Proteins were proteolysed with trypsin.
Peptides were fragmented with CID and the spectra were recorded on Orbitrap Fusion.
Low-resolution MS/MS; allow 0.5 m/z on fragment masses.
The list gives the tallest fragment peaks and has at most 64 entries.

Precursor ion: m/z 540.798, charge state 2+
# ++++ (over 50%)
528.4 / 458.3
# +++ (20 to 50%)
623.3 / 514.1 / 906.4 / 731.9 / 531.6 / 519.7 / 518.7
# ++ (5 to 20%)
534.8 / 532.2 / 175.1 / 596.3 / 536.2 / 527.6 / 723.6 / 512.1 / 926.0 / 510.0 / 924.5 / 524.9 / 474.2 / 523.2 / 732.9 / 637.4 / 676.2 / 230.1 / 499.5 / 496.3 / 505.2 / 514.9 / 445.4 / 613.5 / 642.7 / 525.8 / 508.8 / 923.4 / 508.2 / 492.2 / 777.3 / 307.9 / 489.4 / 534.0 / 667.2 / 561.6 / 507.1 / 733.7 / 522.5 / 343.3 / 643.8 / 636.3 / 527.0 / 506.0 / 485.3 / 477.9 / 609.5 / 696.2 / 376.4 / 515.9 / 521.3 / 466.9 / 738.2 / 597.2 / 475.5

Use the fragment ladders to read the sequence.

In neutral form, the 2+ precursor at m/z 540.798 has a mass of 1079.581 Da.

The y ladder begins at 19.018 (water plus a proton) and is read from the C-terminus:
y1 175.1: +156.1 = R
y ion 623.3: +448.2 = a gap that this step does not resolve
y ion 738.2: +114.9 = D
Delta mass, final y ion to intact peptide (MH+): 342.4 = L/I with the terminal +229.16

Series: b; read from: N-terminus; start: a proton (1.007):
b1 343.3: +342.3 = L/I with the terminal +229.16
b2 458.3: +115.0 = D
b4 676.2: +217.9 = a gap that fits A + F, or A + M(+15.99), or M + S (order open)
b5 777.3: +101.1 = T
b6 906.4: +129.1 = E
From the last b ion up to MH+ less water: 156.2 = R

Sequence with mass gaps: (tmt)-LD(217.9 Da)TER. Mass does not tell L from I, so L stands for either.

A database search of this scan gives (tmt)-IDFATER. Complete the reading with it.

Gap 217.9 -> FA (218.106)
The whole peptide comes to 1079.581 Da, against 1079.581 measured.

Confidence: good, 90%
Fragment ions: 175.1 = y1, 623.3 = y5, 738.2 = y6, 343.3 = b1, 458.3 = b2, 676.2 = b4, 777.3 = b5, 906.4 = b6, 531.6 = prec-H2O++